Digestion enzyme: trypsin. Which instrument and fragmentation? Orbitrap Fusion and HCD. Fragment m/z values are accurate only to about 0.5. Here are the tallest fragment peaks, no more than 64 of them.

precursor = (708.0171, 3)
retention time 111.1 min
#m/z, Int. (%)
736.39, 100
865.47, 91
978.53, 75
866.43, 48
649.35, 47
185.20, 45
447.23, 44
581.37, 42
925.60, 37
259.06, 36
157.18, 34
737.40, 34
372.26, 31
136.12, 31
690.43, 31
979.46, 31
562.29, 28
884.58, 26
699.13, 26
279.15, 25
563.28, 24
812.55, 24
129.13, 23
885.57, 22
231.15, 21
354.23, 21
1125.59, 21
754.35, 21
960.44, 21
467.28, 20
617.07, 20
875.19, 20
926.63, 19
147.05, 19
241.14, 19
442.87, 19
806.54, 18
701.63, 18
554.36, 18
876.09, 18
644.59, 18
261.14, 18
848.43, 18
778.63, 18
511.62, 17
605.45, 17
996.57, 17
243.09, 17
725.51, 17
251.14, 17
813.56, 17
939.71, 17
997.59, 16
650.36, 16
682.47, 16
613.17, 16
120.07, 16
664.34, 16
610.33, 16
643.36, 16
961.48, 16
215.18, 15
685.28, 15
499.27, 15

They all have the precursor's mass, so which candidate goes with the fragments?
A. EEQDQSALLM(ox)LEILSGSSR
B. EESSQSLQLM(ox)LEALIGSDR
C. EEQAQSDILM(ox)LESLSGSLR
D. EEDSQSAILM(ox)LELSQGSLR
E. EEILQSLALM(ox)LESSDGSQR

Answer: E (EEILQSLALM(ox)LESSDGSQR). Matching b and y ions: 5 for A, 3 for B, 6 for C, 3 for D and 16 for E.

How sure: high, 99%
Annotated peaks: 447.23 is y4, 562.29 is y5, 649.35 is y6, 736.39 is y7, 865.47 is y8, 978.53 is y9, 1125.59 is y10, 259.06 is b2, 372.26 is b3, 884.58 is b8, 499.27 is b9++, 157.18 is y1-H2O, 848.43 is y8-NH3, 241.14 is b2-H2O, 354.23 is b3-H2O, 467.28 is b4-H2O, 682.47 is b6-H2O, 231.15 is a2, 650.36 is y6 13C, 866.43 is y8 13C, 979.46 is y9 13C